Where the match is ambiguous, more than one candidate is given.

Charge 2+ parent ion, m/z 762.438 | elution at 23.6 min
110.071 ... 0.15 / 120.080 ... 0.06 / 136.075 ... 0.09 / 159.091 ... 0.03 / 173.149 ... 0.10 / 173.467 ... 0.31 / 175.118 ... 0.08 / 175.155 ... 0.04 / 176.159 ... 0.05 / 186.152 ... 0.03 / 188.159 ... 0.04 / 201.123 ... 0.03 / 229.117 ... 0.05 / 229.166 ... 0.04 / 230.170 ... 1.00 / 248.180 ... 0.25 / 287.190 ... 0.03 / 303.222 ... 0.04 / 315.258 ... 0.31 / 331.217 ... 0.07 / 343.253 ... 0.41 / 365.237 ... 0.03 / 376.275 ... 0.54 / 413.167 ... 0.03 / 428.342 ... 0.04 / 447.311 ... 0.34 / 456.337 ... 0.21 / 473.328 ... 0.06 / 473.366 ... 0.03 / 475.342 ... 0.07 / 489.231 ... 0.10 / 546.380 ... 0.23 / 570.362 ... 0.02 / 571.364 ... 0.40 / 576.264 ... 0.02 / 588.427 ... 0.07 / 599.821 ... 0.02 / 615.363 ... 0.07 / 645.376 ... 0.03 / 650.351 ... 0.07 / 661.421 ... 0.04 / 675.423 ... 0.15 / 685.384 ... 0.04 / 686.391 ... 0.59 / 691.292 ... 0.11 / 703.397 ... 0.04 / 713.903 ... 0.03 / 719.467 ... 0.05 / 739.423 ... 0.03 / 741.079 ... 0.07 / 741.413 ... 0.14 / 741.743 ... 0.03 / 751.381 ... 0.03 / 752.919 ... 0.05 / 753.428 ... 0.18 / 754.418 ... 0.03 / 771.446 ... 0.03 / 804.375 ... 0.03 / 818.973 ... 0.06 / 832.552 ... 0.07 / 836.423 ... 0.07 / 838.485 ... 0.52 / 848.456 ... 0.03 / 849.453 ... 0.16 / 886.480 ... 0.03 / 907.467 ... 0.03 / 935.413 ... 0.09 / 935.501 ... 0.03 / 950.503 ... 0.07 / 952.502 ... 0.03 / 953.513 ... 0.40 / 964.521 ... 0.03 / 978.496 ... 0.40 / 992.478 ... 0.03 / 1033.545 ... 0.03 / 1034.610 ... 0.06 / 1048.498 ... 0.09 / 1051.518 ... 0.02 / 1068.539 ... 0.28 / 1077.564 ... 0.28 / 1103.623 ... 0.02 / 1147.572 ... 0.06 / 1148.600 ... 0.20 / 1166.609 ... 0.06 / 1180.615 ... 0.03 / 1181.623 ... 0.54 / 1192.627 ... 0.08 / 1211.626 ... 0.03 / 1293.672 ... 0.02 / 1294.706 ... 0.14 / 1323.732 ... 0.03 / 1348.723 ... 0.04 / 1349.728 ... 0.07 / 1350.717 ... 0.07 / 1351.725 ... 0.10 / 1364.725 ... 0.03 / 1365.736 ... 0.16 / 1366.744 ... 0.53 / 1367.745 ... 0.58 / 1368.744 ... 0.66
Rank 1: [TMT6plex]-IIDDYEVAK[TMT6plex] (99%)
Elemental formula: C64[13C]8H116N12[15N]2O21; Monoisotopic mass: 1522.8649 Da; Matched intensity: 55%; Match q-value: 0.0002; Protein's organism: Chaetomium thermophilum; Neutral mass: 1522.861 Da; Stretches of unproven order: none
Annotated peaks: 136.075: immonium Y, 201.123: int(ID-CO), 229.117: int(ID), 230.170: cleaved tag, 315.258: a(1), 343.253: b(1), 376.275: y(1), 428.342: a(2), 447.311: y(2), 456.337: b(2), 546.380: y(3), 571.364: b(3), 675.423: y(4), 686.391: b(4), 753.428: precursor-H2O(2+), 838.485: y(5), 849.453: b(5), 935.501: y(6)-H2O, 950.503: a(6), 953.513: y(6), 978.496: b(6), 1051.518: y(7)-NH3, 1068.539: y(7), 1077.564: b(7), 1148.600: b(8), 1181.623: y(8)
Likely co-fragmented peptide: [TMT6plex]-TC[Carbamidomethyl]SDLMLVK[TMT6plex]/2 at m/z 762.93, with 475.342: y(2), 588.427: y(3), 719.467: y(4), 832.552: y(5), 1034.610: y(7)

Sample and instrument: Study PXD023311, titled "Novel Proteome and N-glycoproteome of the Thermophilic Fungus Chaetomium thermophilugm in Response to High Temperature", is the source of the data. Source organism: Thermochaetoides thermophila. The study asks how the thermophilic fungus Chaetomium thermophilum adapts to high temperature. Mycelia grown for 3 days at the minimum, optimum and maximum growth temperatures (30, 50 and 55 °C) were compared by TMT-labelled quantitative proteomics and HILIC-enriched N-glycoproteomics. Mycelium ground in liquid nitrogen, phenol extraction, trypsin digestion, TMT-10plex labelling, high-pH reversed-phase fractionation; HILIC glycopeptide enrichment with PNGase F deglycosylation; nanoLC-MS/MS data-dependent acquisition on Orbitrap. Sample conditions: strain: CGMCC 3.17990; material: mycelium; medium: CCM medium; time: 3 days growth; temperature: 30, 50 and 55 °C mixed in one TMT set; fraction: 9. Proteins were proteolysed with trypsin. MS/MS on Q Exactive Plus, fragmentation by HCD.